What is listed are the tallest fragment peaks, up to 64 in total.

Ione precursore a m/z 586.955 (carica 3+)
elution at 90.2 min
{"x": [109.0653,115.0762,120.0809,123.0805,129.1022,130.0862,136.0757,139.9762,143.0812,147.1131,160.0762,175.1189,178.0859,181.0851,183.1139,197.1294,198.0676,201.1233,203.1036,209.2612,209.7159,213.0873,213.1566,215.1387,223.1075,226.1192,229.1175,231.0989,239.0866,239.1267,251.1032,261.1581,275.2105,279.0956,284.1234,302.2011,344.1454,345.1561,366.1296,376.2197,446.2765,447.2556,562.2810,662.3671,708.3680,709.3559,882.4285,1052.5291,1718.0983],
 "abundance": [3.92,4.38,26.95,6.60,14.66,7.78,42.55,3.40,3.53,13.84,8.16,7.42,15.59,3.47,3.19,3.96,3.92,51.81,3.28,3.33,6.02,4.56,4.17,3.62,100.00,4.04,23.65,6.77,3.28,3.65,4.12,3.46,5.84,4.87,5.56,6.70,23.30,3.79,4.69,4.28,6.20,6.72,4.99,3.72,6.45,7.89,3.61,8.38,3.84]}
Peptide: SYDLDITEIFDGN(+0.98)KK [strong, 95%]
Elemental formula: C78H119N17O29 | Calculated mass: 1757.8360 Da | Intensity explained: 74% | Bonds covered: 8 of 14 | Stretches of unproven order: S1-Y2, L4-I6, T7-I9, G12-N13
Peak labels:
147.1131 → y1 +K
275.2105 → y2 +K
447.2556 → y4 +GN(+0.98)
562.2810 → y5 +D
709.3559 → y6 +F
1052.5291 → y9 +TEI
251.1032 → b2 +SY
366.1296 → b3 +D
129.1022 → y1-H2O
130.0862 → y1-NH3
223.1075 → a2
197.1294 → internal IT-H2O
201.1233 → internal DL-CO
203.1036 → internal TE-CO
213.0873 → internal TE-H2O
215.1387 → internal IT
229.1175 → internal DL
231.0989 → internal TE
261.1581 → internal IF
279.0956 → internal YD
344.1454 → internal DLD
120.0809 → Imm-F
136.0757 → Imm-Y

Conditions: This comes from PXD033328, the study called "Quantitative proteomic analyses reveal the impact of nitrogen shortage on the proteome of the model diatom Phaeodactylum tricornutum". Sample origin: Phaeodactylum tricornutum. The sample: strain: Pt1 CCMP2561; material: cells; time: 7 days. Protein cleavage by trypsin. Recorded with HCD fragmentation (instrument: Q Exactive HF).